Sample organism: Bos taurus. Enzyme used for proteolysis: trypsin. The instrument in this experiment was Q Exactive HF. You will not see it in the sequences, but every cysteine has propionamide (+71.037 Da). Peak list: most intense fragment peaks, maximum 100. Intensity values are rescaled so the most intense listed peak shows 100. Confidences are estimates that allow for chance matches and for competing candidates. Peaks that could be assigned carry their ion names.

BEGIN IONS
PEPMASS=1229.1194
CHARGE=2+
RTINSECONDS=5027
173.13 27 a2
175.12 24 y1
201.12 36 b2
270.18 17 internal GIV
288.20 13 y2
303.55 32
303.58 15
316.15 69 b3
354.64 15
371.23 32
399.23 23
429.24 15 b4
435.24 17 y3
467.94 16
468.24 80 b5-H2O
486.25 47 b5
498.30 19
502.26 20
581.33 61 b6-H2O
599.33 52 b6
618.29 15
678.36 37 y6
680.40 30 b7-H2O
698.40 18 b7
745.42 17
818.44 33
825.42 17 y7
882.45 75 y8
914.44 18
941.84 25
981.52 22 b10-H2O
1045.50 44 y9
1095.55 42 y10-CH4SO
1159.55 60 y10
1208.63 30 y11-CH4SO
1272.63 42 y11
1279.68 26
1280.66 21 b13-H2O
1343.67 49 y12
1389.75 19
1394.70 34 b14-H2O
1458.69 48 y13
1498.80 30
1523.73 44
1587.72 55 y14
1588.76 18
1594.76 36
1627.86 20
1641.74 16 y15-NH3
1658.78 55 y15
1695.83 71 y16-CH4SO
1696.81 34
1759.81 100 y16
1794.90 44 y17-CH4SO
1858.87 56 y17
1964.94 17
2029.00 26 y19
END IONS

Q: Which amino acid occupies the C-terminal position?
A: R (arginine).

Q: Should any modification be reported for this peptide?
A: Yes. To report: oxidation on M21.

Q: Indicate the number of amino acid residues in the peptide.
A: 23 residues in total.

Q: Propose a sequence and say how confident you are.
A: TVDIGIVTAEDALNYGFSGVM[Oxidation]LR
Match probability: 99%

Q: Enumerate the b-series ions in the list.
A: b2, b3, b4, b5, b6 and b7.